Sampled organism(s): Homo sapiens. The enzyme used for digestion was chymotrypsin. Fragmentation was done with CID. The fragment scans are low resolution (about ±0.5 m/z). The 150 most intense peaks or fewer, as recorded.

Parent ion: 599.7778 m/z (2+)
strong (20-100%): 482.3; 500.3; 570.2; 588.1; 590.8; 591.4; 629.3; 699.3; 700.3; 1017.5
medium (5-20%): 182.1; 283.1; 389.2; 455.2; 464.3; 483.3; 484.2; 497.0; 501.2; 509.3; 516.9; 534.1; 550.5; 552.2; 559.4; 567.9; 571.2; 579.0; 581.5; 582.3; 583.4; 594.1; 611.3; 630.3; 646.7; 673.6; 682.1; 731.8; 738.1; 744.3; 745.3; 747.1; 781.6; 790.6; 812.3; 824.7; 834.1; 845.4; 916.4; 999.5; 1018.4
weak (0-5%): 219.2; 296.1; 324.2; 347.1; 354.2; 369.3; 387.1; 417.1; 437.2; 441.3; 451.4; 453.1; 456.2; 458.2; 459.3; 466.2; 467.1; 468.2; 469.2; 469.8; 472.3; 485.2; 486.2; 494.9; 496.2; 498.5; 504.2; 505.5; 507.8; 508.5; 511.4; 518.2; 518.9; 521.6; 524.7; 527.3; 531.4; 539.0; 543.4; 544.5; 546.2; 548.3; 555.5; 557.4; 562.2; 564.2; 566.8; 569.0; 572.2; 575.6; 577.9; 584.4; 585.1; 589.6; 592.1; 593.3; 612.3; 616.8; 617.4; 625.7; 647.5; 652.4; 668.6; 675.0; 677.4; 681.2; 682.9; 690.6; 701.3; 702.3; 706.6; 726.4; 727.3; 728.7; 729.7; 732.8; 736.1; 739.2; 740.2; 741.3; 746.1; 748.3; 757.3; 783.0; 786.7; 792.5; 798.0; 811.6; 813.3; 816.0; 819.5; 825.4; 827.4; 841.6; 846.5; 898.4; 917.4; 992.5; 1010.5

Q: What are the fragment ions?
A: 182.1 (y1); 283.1 (y2); 354.2 (y3); 437.2 (y4-H2O); 455.2 (y4); 456.2 (y4 13C); 482.3 (b5-H2O); 483.3 (b5-H2O 13C); 500.3 (b5); 501.2 (b5 13C); 570.2 (y5); 571.2 (y5 13C); 590.8 (precursor-H2O 2+); 611.3 (b6-H2O); 612.3 (b6-H2O 13C); 629.3 (b6); 630.3 (b6 13C); 681.2 (y6-H2O); 699.3 (y6); 700.3 (y6 13C); 726.4 (b7-H2O); 744.3 (b7); 745.3 (b7 13C); 827.4 (b8-H2O); 845.4 (b8); 846.5 (b8 13C); 898.4 (b9-H2O); 916.4 (b9); 917.4 (b9 13C); 999.5 (b10-H2O); 1017.5 (b10); 1018.4 (b10 13C)

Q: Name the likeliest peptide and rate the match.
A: TSLPTEDTATY [confident]

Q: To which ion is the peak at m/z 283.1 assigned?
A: The ion y2 accounts for m/z 283.1: the last 2 residues (TY), charge 1+.

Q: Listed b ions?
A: b5, b6, b7, b8, b9 and b10.

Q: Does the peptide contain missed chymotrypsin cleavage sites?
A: The peptide contains none.

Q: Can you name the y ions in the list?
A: y1, y2, y3, y4, y5 and y6.